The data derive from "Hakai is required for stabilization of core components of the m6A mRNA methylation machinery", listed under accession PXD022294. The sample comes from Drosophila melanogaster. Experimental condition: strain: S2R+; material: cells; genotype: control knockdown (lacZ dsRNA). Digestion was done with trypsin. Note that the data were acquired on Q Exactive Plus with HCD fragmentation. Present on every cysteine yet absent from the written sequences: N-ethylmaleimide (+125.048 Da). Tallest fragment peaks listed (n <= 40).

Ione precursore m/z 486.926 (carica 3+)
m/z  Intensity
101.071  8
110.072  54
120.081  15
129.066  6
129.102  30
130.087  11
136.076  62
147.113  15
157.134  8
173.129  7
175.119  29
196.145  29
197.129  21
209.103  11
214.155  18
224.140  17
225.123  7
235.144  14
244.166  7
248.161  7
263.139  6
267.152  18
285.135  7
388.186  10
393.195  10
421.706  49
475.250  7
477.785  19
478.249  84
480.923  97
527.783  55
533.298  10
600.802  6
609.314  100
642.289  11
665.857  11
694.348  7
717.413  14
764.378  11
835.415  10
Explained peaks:
y1 175.119
y4 533.298
y4^2 267.152
y6^2 393.195
y7^2 421.706
y8^2 478.249
y9^2 527.783
y10^2 609.314
y11^2 665.857
y10-NH3^2 600.802
b2-H2O 224.140
b2-NH3 225.123
b3-NH3 388.186
a1 101.071
a2 214.155
p-H2O^3 480.923
int. YV-CO 235.144
int. YV 263.139
imm(H) 110.072
imm(Y) 136.076
Candidates: {"QLYVLGHDAMRR": "very high, 99%"}
Formula: C63H103N21O17S; Matched intensity: 72%; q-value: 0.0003; Protein's organism: Drosophila melanogaster; Residues whose order the peaks leave open: H7-D8, A9-R11